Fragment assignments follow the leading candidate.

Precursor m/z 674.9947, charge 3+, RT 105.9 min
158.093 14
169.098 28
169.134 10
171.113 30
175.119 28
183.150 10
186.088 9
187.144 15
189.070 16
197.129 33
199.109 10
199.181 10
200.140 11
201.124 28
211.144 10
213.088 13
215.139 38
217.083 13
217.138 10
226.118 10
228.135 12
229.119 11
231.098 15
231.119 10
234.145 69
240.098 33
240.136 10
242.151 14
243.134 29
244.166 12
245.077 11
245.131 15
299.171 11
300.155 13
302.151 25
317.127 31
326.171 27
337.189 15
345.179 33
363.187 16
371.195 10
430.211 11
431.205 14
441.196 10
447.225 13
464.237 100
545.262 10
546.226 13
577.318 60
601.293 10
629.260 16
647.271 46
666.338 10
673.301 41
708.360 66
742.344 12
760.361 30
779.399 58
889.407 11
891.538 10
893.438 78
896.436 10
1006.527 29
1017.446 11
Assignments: 234.145: y2 +SK; 363.187: y3 +E; 464.237: y4 +T; 577.318: y5 +I; 708.360: y6 +M; 779.399: y7 +A; 893.438: y8 +N; 447.225: y8^2; 1006.527: y9 +L; 189.070: b2 +MG; 302.151: b3 +L; 546.226: b5 +ED; 647.271: b6 +T; 760.361: b7 +L; 889.407: b8 +E; 1017.446: b9 +Q; 345.179: y3-18; 629.260: b6-18; 742.344: b7-18; 158.093: NA-28 internal; 171.113: GL internal; 186.088: NA internal; 187.144: TL-28 internal; 197.129: TL-18 internal; 200.140: LN-28 internal; 213.088: TE-18 internal; 215.139: TL internal; 217.083: DT internal; 217.138: MI-28 internal; 228.135: LN internal; 231.098: TE internal; 242.151: QL internal; 243.134: LE internal; 245.077: ED internal; 245.131: MI internal; 299.171: LNA internal; 300.155: GLE internal; 317.127: NAM internal; 371.195: LEQ internal; 430.211: LNAM internal
Best candidate: MGLEDTLEQLNAMITESK
Est. probability: 0.99
Mods: none; Theoretical neutral mass: 2021.9649 Da; Error: -1.3 ppm; Explained intensity: 74%; Bonds covered: 14 of 17; Neutral mass: 2021.962 Da

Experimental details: Species sampled: Homo sapiens. Conditions of this sample: extract: multiplexed inhibitor bead enrichment, on-bead trypsin digestion; method: Q Exactive LC-MS/MS. The protease used was trypsin. Fragmentation | HCD.